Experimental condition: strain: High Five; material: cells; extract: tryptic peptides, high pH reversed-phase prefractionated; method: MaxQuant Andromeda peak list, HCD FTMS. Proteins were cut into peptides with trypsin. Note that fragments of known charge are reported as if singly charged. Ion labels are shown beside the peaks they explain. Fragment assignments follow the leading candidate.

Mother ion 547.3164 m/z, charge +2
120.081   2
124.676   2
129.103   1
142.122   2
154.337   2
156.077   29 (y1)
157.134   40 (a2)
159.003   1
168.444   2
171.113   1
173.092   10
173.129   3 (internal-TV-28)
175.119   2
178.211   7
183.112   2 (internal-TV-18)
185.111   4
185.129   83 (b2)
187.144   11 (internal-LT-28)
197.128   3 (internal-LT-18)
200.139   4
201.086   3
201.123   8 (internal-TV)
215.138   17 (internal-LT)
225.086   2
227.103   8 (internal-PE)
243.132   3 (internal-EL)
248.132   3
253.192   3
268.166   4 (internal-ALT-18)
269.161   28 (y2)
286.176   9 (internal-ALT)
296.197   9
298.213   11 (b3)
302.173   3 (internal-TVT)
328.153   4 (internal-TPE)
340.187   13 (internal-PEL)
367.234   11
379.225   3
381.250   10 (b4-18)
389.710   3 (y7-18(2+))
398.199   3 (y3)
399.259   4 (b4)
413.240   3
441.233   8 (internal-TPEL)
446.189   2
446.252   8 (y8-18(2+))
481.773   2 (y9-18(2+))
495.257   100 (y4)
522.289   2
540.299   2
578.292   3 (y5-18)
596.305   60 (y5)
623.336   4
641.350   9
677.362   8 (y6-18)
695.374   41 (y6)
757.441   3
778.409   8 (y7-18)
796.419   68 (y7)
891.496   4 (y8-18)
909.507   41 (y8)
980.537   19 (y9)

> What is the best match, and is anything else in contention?
IALTVTPELH - almost certain, 99%

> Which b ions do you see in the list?
b2, b3 and b4.

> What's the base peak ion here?
The signal at m/z 495.257 corresponds to y4, namely the last 4 residues (PELH), charge 1+.